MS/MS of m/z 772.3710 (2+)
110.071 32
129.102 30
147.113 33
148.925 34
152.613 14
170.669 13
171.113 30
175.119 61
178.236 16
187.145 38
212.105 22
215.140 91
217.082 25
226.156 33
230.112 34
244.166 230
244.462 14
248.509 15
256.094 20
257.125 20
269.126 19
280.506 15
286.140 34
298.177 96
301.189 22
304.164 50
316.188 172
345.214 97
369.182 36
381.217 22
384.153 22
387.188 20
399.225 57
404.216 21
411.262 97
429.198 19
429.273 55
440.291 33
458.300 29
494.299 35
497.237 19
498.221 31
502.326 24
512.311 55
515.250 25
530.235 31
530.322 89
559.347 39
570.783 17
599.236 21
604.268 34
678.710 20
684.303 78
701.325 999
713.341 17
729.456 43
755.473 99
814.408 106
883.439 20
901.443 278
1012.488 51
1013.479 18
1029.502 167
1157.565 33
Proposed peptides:
* LGDTQQSIPGNEER (prob. 99%)
Molecular formula: C62H102N20O26
Monoisotopic mass: 1542.7274 Da
Precursor mass error: +0.0 ppm
Intensity explained: 56%
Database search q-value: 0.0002
From protein: E3 ubiquitin-protein ligase TRIM21 (TRIM21, P19474)
Residues: 311-324
Taxon: Homo sapiens
Measured neutral mass: 1542.727 Da
Residues whose order the peaks leave open: L1-G2, G10-E12
Fragment ions:
171.113,b2
175.119,y1
212.105,int TQ-H2O
217.082,int DT
230.112,int TQ
257.125,int QQ
269.126,int PGN
286.140,b3
298.177,int SIP
304.164,y2
369.182,b4-H2O
387.188,b4
497.237,b5-H2O
498.221,b5-NH3
515.250,b5
604.268,y5
684.303,y6-NH3
701.325,y6
814.408,y7
883.439,y8-H2O
901.443,y8
1012.488,y9-NH3
1029.502,y9
1157.565,y10

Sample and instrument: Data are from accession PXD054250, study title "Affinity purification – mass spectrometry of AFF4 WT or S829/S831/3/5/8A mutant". Organism of origin: Homo sapiens. Recorded for this sample: strain: HEK293T; material: cells; treatment: insulin; dose: 100 nM; time: 30 min; extract: anti-FLAG immunoprecipitation. Peptides were produced with trypsin as the protease. Recorded on Orbitrap Fusion Lumos. Peaks come from MaxQuant's processed lists, in which most multiply charged fragments are given as 1+.